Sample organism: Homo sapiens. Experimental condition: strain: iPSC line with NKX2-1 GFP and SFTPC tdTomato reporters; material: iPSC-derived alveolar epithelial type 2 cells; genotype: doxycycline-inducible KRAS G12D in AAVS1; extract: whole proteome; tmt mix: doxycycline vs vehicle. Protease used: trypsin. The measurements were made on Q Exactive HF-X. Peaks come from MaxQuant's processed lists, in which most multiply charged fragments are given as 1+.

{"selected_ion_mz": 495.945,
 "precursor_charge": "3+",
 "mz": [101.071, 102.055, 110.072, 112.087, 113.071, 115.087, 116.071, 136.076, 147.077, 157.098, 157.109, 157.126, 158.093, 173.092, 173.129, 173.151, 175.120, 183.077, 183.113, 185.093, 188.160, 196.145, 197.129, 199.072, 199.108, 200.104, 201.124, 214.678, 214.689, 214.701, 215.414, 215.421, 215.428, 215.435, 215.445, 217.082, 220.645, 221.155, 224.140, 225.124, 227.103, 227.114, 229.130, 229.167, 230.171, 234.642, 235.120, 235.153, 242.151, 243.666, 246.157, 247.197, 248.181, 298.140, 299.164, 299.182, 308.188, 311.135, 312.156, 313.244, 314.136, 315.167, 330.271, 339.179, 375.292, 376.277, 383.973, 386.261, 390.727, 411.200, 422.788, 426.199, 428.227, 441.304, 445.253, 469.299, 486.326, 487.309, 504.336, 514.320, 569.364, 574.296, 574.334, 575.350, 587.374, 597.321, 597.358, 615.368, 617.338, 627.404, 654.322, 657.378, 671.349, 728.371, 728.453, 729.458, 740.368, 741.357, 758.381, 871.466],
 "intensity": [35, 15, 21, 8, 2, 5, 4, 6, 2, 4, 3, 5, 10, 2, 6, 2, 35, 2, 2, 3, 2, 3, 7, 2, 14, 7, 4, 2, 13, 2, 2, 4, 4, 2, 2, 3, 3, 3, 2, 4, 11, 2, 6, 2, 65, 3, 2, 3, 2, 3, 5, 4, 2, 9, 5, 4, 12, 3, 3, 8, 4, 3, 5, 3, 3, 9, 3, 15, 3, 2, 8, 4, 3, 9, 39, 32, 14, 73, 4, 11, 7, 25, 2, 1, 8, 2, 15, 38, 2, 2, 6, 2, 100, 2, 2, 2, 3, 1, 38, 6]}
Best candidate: EK(+229.16)QLSPEAQAR
Probability correct: 99%
Calculated mass: 1484.8150 Da
Share of listed intensity explained: 73%
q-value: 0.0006
Source protein: PHD finger protein 14 (PHF14, O94880)
Measured neutral mass: 1484.813 Da
Labelled peaks: 175.12 is y1, 246.16 is y2, 445.25 is y4, 574.30 is y5, 671.35 is y6, 758.38 is y7, 871.47 is y8, 487.31 is b2, 615.37 is b3, 308.19 is b3^2, 728.45 is b4, 157.11 is y1-18, 158.09 is y1-17, 229.13 is y2-17, 428.23 is y4-17, 654.32 is y6-17, 740.37 is y7-18, 741.36 is y7-17, 469.30 is b2-18, 235.15 is b2-18^2, 597.36 is b3-18, 299.18 is b3-18^2, 102.06 is a1, 587.37 is a3, 157.10 is int(SP-28), 173.13 is int(LS-28), 183.11 is int(LS-18), 185.09 is int(SP), 199.11 is int(PE-28), 200.10 is int(AQ), 201.12 is int(LS), 227.10 is int(PE), 242.15 is int(QL), 298.14 is int(PEA), 314.14 is int(SPE), 426.20 is int(PEAQ), 486.33 is int(K(+229.16)Q), 101.07 is imm(Q), 112.09 is imm(R-17), 230.17 is cleaved tag